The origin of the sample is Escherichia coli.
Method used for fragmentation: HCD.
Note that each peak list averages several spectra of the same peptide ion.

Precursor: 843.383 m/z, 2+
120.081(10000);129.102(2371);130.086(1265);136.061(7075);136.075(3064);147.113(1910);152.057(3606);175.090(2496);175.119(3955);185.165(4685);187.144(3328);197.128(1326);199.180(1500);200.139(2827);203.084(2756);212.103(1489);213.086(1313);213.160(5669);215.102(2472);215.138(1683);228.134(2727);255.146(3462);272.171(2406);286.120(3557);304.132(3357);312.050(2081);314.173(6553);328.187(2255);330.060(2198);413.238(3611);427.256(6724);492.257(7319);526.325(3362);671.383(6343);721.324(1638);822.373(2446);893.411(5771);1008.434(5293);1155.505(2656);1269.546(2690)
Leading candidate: MATLNFN[Deamidated]ATGGDGYPR (confident)
Monoisotopic mass: 1684.7515 Da; Cleavages seen: 11 of 15; Source protein: Protein UshA (ushA, P07024); Location: 493-508; Protein's organism: Escherichia coli; Order taken from the database: M1-A2, G10-D12, G13-Y14
Annotation:
120.081  imm(F)
136.075  imm(Y)
175.090  a2
175.119  y1
187.144  int TL-CO
197.128  int TL-H2O
200.139  int LN-CO
203.084  b2
215.138  int TL
228.134  int LN
255.146  y2-NH3
272.171  y2
286.120  b3-H2O
304.132  b3
492.257  y4
721.324  y7
822.373  y8
893.411  y9
1008.434  y10
1155.505  y11
1269.546  y12